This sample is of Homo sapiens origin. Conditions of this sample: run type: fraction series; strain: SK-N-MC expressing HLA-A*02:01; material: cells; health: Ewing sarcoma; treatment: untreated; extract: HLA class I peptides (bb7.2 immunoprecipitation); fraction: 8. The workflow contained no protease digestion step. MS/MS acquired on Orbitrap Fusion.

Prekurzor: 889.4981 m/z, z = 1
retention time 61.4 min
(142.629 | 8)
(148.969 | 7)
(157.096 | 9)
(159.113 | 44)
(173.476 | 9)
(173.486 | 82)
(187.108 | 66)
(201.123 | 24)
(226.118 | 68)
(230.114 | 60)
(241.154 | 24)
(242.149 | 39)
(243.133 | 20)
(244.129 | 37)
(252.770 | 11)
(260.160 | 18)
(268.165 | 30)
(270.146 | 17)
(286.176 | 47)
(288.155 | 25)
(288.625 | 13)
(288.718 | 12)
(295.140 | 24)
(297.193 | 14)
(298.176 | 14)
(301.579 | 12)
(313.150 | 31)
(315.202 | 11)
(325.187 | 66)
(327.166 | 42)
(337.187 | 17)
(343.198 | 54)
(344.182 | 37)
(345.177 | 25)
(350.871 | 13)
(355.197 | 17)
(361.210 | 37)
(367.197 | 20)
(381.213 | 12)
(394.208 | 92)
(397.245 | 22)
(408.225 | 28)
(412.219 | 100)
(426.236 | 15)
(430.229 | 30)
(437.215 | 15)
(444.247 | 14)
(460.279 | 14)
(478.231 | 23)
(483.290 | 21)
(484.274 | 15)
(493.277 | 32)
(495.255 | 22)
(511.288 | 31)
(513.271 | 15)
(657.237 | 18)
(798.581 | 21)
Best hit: SVVGSVTQL
Match confidence: confident, 99%
Matched intensity: 44% | Backbone bonds with an ion: 6 of 8 | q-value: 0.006 | Protein match: Glutamine and serine-rich protein 1 (QSER1, Q2KHR3) | Taxon: Homo sapiens | Observed mass: 888.491 Da | Residues whose order the peaks leave open: S1-V2, Q8-L9
Fragment annotation:
412.219	b5-18
226.118	internal VGS-18
325.187	b4-18
187.108	b2
343.198	b4
286.176	b3
159.113	a2
242.149	y2-18
361.210	y3
244.129	internal VGS
511.288	b6-18
430.229	b5
288.155	internal SVT
345.177	internal GSVT
260.160	y2
270.146	internal SVT-18
460.279	y4
315.202	a4